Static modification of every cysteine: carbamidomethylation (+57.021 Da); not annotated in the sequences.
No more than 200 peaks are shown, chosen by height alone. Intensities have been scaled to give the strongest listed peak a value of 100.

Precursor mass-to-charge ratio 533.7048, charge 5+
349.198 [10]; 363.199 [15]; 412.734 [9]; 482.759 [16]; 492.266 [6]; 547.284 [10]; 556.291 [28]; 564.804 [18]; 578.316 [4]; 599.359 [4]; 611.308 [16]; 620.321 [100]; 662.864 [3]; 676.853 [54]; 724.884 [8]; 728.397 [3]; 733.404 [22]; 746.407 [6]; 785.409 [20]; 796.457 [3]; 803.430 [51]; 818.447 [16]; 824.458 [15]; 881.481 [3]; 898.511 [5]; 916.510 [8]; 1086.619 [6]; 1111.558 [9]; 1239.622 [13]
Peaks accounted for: y8 746.407, y9 803.430, y10 916.510, y12 1086.619, b5 578.316, b6 2+ 363.199, b7 824.458, b7 2+ 412.734, b8 881.481, b10 1111.558, b10 2+ 556.291, b11 1239.622, b11 2+ 620.321, b12 2+ 676.853, b13 2+ 733.404, b15 2+ 818.447, y7-H2O 599.359, y8-H2O 728.397, y9-H2O 785.409, y10-H2O 898.511, b9-H2O 2+ 482.759, b10-H2O 2+ 547.284, b11-H2O 2+ 611.308, b13-NH3 2+ 724.884, a7 796.457
Peptide candidates:
1. RLGHNFVGTEQILLGLIGEGTGIAAK [99%]
Molecular formula: C119H198N34O35; Cleavages seen: 13 of 25; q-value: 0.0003; Order not shown by the fragments: R1-N5, T9-E10, E19-K26

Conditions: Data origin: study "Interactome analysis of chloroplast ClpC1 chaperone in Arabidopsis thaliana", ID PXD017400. Material from Arabidopsis thaliana was analysed. The sample: material: rosette leaf, StrepTactin affinity eluate. The peptides result from digestion with trypsin. Spectrometer: Q Exactive.